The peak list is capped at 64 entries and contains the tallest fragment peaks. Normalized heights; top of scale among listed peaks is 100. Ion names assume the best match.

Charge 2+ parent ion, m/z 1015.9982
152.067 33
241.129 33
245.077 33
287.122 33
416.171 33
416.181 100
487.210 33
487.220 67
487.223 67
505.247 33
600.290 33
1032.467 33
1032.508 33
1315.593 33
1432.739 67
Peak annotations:
- y9, 1032.467
- b4, 416.181
- b5 +A, 487.210
- b6 +I, 600.290
- y4-H2O, 487.223
- y12-NH3, 1315.593
- internal DE, 245.077
Leading candidate: (carb)-GSVEAIVQATPDEVSSENR, 40%
Precursor neutral mass: 2029.982 Da

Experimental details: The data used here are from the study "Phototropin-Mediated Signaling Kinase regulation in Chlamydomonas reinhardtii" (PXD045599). Sample organism: Chlamydomonas reinhardtii. Phosphoproteomics of Chlamydomonas reinhardtii wild type and phototropin mutant cells to find kinases in the phototropin signaling pathway. Cells were dark acclimated and then exposed to blue light. enzyme=trypsin. Acquisition was done on TripleTOF 5600.